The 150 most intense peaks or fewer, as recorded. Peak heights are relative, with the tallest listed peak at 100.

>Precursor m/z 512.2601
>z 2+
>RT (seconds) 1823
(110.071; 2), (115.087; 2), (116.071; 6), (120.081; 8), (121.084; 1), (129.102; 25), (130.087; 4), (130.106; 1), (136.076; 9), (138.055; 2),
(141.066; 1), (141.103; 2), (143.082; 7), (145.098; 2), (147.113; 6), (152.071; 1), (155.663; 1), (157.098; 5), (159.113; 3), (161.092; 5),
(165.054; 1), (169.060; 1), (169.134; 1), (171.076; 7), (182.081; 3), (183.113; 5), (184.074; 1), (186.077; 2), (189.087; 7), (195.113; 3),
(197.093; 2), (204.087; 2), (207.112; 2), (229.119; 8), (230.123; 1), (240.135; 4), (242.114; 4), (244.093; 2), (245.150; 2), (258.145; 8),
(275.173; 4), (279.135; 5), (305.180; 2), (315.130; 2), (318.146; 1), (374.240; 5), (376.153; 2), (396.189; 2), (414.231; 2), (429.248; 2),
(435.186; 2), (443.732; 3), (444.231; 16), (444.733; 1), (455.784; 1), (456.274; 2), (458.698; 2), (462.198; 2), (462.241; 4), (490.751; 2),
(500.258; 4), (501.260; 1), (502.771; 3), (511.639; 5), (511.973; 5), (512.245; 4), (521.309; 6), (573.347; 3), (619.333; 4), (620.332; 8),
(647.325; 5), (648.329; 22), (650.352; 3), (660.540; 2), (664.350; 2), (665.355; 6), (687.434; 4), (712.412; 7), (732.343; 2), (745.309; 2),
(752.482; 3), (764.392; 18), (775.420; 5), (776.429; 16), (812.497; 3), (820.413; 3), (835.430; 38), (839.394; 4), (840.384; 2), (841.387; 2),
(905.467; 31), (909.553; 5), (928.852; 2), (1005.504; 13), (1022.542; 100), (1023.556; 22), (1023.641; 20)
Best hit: STANEFVQK [confident]
Modifications: none
Bond coverage: 7 of 8
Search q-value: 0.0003
Protein: Glucosylceramide transporter ABCA12 (ABCA12, Q86UK0)
Taxon: Homo sapiens
Precursor neutral mass: 1022.506 Da
Fragment ions:
* 120.081 = immonium F
* 121.084 = immonium F 13C
* 129.102 = y1-H2O+
* 130.087 = y1-NH3+
* 130.106 = y1-H2O+ 13C
* 147.113 = y1+
* 161.092 = a2+
* 171.076 = b2-H2O+
* 189.087 = b2+
* 242.114 = b3-H2O+
* 258.145 = y2-NH3+
* 275.173 = y2+
* 315.130 = internal-ANE
* 374.240 = y3+
* 462.198 = internal-ANEF
* 521.309 = y4+
* 650.352 = y5+
* 764.392 = y6+
* 835.430 = y7+

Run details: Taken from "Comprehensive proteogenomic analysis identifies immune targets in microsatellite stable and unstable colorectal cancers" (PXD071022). The sample derives from Homo sapiens. Recorded for this sample: material: primary tumor tissue (colon); clinical group: colorectal adenocarcinoma; extract: HLA class I peptides (W6/32 immunoprecipitation). The peptides under study were measured in the absence of a protease digestion step. Instrument: Orbitrap Ascend.